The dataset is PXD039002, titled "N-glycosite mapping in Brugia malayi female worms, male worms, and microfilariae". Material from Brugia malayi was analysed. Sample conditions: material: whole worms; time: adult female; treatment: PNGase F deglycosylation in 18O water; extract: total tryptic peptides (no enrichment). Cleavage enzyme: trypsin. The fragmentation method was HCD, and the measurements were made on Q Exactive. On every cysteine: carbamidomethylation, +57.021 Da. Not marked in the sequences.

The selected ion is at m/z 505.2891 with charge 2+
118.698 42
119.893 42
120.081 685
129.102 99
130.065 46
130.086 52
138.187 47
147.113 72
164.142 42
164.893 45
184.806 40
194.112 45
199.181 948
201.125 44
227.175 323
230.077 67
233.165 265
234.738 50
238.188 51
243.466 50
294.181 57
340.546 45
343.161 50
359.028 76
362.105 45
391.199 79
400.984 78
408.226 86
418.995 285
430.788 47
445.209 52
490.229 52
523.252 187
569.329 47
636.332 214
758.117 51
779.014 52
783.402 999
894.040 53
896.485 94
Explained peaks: 147.113 y1; 294.181 y2; 408.226 y3; 523.252 y4; 636.332 y5; 783.402 y6; 896.485 y7; 227.175 b2; 129.102 y1-H2O; 130.086 y1-NH3; 391.199 y3-NH3; 199.181 a2; 230.077 int DN; 343.161 int LDN; 490.229 int FLDN; 120.081 imm. F
Putative peptide: ILFLDNFK - very strong, 99%
Chemical formula: C50H76N10O12 | Precursor error: -0.8 ppm | Observed mass: 1008.564 Da | Stretches of unproven order: none